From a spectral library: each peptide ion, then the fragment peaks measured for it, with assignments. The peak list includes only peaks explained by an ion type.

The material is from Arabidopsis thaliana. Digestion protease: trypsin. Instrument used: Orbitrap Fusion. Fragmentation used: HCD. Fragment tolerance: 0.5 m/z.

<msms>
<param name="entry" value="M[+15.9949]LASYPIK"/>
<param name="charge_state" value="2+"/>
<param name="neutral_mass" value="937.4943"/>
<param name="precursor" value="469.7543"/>
<moz>233.15 357.35 678.43 261.07 607.50 791.49 358.16 332.12 260.24 608.37 554.31 520.26 396.31</moz>
<RelativeIntensity>100 91 86 40 32 22 21 18 17 14 13 11 8</RelativeIntensity>
<annotation>"a2" "y3" "y6" "b2" "y5" "y7" "y3 iso1" "b3" "y2" "y5 iso1" "a5" "y4" "y7^2+"</annotation>
</msms>
Est. probability: 0.99

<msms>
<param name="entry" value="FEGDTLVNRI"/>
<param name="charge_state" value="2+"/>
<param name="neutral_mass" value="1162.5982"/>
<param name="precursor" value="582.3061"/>
<moz>887.47 249.12 888.63 715.45 277.10 501.33 1016.52 614.49 716.39 1017.55 830.48 502.33 869.46 385.28 615.37 998.50 449.22 334.08 831.42 288.21 532.30</moz>
<RelativeIntensity>100 70 56 34 29 26 18 15 14 10 10 7 6 6 6 5 5 5 4 3 2</RelativeIntensity>
<annotation>"y8" "a2" "y8 iso1" "y6" "b2" "y4" "y9" "y5" "y6 iso1" "y9 iso1" "y7" "y4 iso1" "y8-H2O" "y3-NH3" "y5 iso1" "y9-H2O" "b4" "b3" "y7 iso1" "y2" "b5-H2O"</annotation>
</msms>
Est. probability: 0.99

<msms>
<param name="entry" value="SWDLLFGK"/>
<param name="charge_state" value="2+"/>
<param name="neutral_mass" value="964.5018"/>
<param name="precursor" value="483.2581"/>
<moz>246.14 692.42 351.27 274.12 204.14 464.26 577.31 389.17 352.25 878.43 674.41 879.46</moz>
<RelativeIntensity>100 94 64 40 39 31 26 16 14 8 6 5</RelativeIntensity>
<annotation>"a2" "y6" "y3" "b2" "y2" "y4" "y5" "b3" "y3 iso1" "y7" "y6-H2O" "y7 iso1"</annotation>
</msms>
Est. probability: 0.99

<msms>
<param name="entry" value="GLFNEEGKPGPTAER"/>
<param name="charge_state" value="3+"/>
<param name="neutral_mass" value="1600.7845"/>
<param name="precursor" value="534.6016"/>
<moz>727.40 728.36 716.69 642.85 585.81 577.03 456.78 364.20 630.38 521.18 912.48 1041.63 573.35 476.17 913.47 428.29 318.19 375.11 561.17 1042.59</moz>
<RelativeIntensity>100 38 34 27 16 14 12 9 9 8 8 5 5 4 4 3 3 3 2 2</RelativeIntensity>
<annotation>"y7" "y7 iso1" "y13^2+" "y12^2+" "y11^2+" "y11-H2O^2+" "y9^2+" "y7^2+" "y6" "y10^2+" "y9" "y10" "y5" "y4" "y9 iso1" "y8^2+" "b3" "y3" "b5" "y10 iso1"</annotation>
</msms>
Est. probability: 0.99

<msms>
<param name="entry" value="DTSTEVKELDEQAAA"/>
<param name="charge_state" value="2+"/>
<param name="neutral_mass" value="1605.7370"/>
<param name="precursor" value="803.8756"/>
<moz>890.59 633.25 695.96 217.11 743.34 286.11 1247.47 534.15 387.14 1118.48 794.84 342.20 1073.55 974.41</moz>
<RelativeIntensity>100 100 92 87 84 74 59 47 46 45 34 31 24 23</RelativeIntensity>
<annotation>"b8" "b6" "y13^2+" "b2" "b7-H2O" "b3-H2O" "b11" "b5" "b4-H2O" "b10" "precursor-H2O^2+" "y4-H2O" "y10" "y9"</annotation>
</msms>
Est. probability: 0.99

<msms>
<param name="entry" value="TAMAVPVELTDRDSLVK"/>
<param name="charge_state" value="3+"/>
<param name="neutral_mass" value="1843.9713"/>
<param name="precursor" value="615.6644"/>
<moz>686.37 771.61 736.16 836.95 304.09 1371.72 872.41 375.23 1372.68 446.10 229.14 1175.60 1046.55 246.20 588.34 717.52 1176.60 428.23 1013.42 933.47 1047.64 1274.67</moz>
<RelativeIntensity>100 35 30 27 13 13 12 12 10 10 10 10 9 8 6 6 6 5 4 4 4 4</RelativeIntensity>
<annotation>"y12^2+" "y14^2+" "y13^2+" "y15^2+" "b3" "y12" "y16^2+" "b4" "y12 iso1" "y4" "y2-NH3" "y10" "y9" "y2" "y10^2+" "y6" "y10 iso1" "y4-H2O" "b10" "y8" "y9 iso1" "y11"</annotation>
</msms>
Est. probability: 0.99